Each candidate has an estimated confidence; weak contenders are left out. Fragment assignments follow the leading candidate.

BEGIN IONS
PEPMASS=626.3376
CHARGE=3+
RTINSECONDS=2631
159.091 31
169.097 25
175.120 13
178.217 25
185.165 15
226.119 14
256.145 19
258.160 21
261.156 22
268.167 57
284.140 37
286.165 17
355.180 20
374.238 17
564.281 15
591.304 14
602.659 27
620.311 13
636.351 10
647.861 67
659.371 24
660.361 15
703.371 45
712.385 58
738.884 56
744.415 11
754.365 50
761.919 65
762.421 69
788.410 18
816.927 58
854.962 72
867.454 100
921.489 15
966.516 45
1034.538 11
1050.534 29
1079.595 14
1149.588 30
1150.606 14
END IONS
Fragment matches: imm. W (159.09), b2 (169.10), y2 (261.16), b3 (355.18), y3 (374.24), y16³⁺ (602.66), int(PLRGPN(deam)) (636.35), y12²⁺ (647.86), y6 (659.37), y13-H2O²⁺ (703.37), y13²⁺ (712.39), y14²⁺ (761.92), y14²⁺ isotope (762.42), y15²⁺ (854.96)
Proposed sequence: APWVEPLRGPN(deam)GLDLNK (80%); other (20%)

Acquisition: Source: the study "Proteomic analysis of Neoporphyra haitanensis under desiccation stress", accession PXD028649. Species: Pyropia haitanensis. The sample: material: thalli; treatment: hydrated (control). The proteins were cleaved with trypsin. How were the spectra acquired? On Orbitrap Fusion Lumos, using HCD.